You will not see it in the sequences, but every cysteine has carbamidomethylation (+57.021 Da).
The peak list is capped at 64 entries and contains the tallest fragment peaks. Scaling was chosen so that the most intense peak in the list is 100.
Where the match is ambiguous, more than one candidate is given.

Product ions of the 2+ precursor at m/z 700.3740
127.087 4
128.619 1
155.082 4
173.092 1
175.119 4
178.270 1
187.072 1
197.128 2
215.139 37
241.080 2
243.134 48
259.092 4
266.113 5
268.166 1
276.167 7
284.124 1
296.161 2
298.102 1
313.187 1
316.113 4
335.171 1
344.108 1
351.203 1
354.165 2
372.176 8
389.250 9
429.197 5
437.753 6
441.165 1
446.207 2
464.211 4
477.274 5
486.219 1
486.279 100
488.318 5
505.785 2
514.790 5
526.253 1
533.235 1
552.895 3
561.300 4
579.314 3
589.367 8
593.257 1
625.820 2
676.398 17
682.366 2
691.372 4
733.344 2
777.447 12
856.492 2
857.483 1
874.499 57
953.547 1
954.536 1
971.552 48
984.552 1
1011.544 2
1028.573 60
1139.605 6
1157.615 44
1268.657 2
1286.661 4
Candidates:
#1 LEEGPPTSTVLTR - 0.99
Modified residues: none
Theoretical neutral mass: 1398.7355 Da
Mass error: -1.4 ppm
Cleavages seen: 12 of 12
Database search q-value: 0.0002
Measured neutral mass: 1398.733 Da
Order taken from the database: none
Ion assignments: 127.087 = int GP-CO, 155.082 = int GP, 175.119 = y1, 187.072 = int EG, 215.139 = a2, 241.080 = int EE-H2O, 243.134 = b2, 259.092 = int EE, 266.113 = int EGP-H2O, 276.167 = y2, 284.124 = int EGP, 296.161 = int PPT, 298.102 = int EEG-H2O, 316.113 = int EEG, 354.165 = b3-H2O, 372.176 = b3, 389.250 = y3, 429.197 = b4, 437.753 = y8²⁺, 477.274 = y9-H2O²⁺, 486.279 = y9²⁺, 488.318 = y4, 505.785 = y10-H2O²⁺, 514.790 = y10²⁺, 526.253 = b5, 579.314 = y11²⁺, 589.367 = y5, 676.398 = y6, 691.372 = p-H2O²⁺, 777.447 = y7, 856.492 = y8-H2O, 874.499 = y8, 953.547 = y9-H2O, 971.552 = y9, 1011.544 = y10-NH3, 1028.573 = y10, 1139.605 = y11-H2O, 1157.615 = y11, 1268.657 = y12-H2O, 1286.661 = y12

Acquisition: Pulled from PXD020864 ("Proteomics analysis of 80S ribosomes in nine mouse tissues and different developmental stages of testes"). Source organism: Mus musculus. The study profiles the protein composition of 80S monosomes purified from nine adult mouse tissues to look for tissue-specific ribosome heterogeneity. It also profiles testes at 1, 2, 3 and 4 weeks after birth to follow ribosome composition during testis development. The digest was prepared with trypsin. Run on Orbitrap Fusion Lumos, fragmented with HCD.